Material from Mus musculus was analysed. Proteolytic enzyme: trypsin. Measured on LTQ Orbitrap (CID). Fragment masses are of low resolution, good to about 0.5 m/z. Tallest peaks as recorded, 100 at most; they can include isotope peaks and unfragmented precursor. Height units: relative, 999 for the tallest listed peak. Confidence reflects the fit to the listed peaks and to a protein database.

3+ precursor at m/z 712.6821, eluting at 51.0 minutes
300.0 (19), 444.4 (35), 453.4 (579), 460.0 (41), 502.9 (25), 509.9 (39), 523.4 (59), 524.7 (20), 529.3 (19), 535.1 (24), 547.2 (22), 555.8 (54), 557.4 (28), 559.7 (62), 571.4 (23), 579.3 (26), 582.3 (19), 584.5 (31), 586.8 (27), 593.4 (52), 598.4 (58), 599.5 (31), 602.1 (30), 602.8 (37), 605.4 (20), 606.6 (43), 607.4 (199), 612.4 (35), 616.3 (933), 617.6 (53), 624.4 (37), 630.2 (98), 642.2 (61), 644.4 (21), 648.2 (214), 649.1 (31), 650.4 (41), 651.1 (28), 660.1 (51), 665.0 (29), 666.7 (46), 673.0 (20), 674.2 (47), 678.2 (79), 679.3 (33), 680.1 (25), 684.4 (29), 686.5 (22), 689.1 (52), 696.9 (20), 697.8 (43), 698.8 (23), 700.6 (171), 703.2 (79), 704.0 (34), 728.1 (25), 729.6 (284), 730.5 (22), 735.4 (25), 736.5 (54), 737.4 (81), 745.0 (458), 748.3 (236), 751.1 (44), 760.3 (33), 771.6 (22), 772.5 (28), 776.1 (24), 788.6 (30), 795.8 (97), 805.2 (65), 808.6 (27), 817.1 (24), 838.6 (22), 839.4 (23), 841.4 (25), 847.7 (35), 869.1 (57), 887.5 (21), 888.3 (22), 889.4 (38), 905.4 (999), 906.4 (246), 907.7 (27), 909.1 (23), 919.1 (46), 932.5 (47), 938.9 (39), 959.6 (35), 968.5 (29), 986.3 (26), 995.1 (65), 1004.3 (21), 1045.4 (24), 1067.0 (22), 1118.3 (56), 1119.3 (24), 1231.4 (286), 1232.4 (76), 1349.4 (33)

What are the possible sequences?
SVLC[Carbamidomethyl]STPC[Carbamidomethyl]VNIPASPFMQK, almost certain

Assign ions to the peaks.
300.0 [b3]; 453.4 [y8 2+ or b8 2+]; 460.0 [b4]; 547.2 [b5]; 607.4 [b11-H2O 2+ or y11-H2O 2+]; 616.3 [y11 2+ or b11 2+]; 630.2 [b6-H2O]; 648.2 [b6]; 649.1 [b6 13C]; 700.6 [b13 2+]; 737.4 [y6]; 745.0 [y13 2+ or b7]; 795.8 [y14 2+]; 905.4 [y8]; 906.4 [y8 13C]; 1004.3 [b9]; 1118.3 [b10]; 1119.3 [b10 13C]; 1231.4 [b11 or y11]

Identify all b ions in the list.
b3, b4, b5, b6, b9, b10 and b13.

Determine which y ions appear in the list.
y6, y8 and y14.

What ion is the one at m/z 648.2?
It is b6 at m/z 648.2: the first 6 residues (SVLCST), charge 1+.